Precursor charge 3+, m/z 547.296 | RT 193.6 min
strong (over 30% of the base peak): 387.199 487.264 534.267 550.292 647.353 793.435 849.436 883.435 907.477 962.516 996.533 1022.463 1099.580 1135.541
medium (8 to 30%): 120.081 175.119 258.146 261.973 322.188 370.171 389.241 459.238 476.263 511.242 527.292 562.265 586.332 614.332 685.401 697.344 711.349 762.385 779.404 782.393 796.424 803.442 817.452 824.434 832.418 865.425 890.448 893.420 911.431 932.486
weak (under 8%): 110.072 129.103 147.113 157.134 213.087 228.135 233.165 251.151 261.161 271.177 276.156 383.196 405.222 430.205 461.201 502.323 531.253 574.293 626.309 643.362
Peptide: VQEAIHLW[Dioxidation]ELLEK (confidence 0.90)
Modifications: dioxidation on W8
Molecular formula: C75H118N18O23
Theoretical neutral mass: 1638.8617 Da
Taxon: Toxoplasma gondii
Neutral mass: 1638.866 Da
Residues the ladder does not order: V1-Q2, E3-I5, W8-E9
Marked peaks: 110.072: immonium H, 129.103: y1-H2O, 147.113: y1, 228.135: b2, 258.146: y2-H2O, 276.156: y2, 322.188: AIH internal, 389.241: y3, 461.201: LW[Dioxidation]E internal, 502.323: y4, 550.292: y8^2, 614.332: y5-NH3, 762.385: y12-NH3^2, 832.418: y6-NH3, 849.436: y6, 962.516: y7, 1099.580: y8

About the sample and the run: The study's record names Homo sapiens and Toxoplasma gondii RH. Recorded for this sample: strain: RH AP2XII-1 mAID / AP2XI-2 mAID; material: infected human foreskin fibroblast cells; genotype: AP2XII-1 and AP2XI-2 conditional double knockdown (auxin-inducible degron); treatment: indole-3-acetic acid (AP2 depletion); time: 48 h; medium: DMEM with 10% fetal bovine serum. The digesting enzyme was trypsin. MS/MS acquired on Q Exactive HF.